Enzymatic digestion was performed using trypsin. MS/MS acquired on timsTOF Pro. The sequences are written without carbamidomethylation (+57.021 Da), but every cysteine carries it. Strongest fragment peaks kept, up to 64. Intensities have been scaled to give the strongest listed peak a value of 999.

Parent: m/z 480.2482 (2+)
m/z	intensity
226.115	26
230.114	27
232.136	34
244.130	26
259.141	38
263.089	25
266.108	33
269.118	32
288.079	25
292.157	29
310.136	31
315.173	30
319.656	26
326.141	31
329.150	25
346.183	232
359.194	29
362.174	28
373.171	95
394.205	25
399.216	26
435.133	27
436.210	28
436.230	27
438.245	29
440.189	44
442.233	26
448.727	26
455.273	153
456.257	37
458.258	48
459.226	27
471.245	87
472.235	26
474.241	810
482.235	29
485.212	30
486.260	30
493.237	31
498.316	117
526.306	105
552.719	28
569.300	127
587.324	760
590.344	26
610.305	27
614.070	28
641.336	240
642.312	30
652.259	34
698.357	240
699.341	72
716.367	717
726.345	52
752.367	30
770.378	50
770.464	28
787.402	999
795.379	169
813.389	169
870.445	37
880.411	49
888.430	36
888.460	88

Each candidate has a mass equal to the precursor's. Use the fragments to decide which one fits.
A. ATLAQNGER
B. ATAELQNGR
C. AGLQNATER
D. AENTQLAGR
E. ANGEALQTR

Result: B, ATAELQNGR. Series b and y, matched ions: 3 for A, 10 for B, 1 for C, 1 for D and 2 for E.

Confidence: 0.99
What each peak is:
226.115: b3-H2O
244.130: b3
346.183: y3
373.171: b4
394.205: y7^2+
436.210: y8-NH3^2+
458.258: a5
471.245: precursor-H2O^2+
474.241: y4
486.260: b5
587.324: y5
698.357: y6-H2O
699.341: y6-NH3
716.367: y6
770.378: y7-NH3
787.402: y7
870.445: y8-H2O
888.460: y8